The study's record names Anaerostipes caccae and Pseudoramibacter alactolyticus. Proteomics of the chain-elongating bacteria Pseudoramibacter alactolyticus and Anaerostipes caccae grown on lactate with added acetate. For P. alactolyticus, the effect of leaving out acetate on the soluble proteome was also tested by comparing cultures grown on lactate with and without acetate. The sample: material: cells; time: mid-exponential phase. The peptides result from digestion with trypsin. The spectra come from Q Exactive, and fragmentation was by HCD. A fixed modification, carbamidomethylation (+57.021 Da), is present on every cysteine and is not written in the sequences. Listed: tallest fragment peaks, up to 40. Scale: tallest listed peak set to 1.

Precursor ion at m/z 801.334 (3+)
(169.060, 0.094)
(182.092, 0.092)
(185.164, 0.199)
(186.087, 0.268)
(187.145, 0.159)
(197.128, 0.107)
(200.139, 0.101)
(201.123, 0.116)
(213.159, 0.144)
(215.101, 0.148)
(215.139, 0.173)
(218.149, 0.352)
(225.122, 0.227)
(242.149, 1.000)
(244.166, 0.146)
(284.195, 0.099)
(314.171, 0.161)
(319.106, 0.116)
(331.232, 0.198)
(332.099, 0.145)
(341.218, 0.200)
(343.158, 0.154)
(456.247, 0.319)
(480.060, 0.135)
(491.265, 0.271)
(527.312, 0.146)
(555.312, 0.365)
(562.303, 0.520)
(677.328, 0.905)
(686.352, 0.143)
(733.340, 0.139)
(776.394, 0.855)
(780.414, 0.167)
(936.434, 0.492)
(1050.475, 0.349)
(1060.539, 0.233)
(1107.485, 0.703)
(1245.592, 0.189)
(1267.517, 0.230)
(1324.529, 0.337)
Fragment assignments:
218.149  y(2)
331.232  y(3)
491.265  y(4)
562.303  y(5)
677.328  y(6)
776.394  y(7)
936.434  y(8)
1050.475  y(9)
1107.485  y(10)
1267.517  y(11)
1324.529  y(12)
242.149  b(2)
341.218  b(3)
456.247  b(4)
555.312  b(5)
200.139  y(2)-H2O
201.123  y(2)-NH3
225.122  b(2)-NH3
215.101  int. VD
314.171  int. VDV
319.106  int. CTG
332.099  int. CGN
343.158  int. QVD
Top hit: IQVDVM(ox)DCTGCGNCVDACIAK (confidence 99%)
Modified residues: oxidation on M6 | Chemical formula: C93H156N28O36S5 | Theoretical neutral mass: 2400.9841 Da | Intensity explained: 76% | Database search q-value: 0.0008 | Source protein: Pyruvate:ferredoxin oxidoreductase (nifJ, E6MEU9) | Measured neutral mass: 2400.980 Da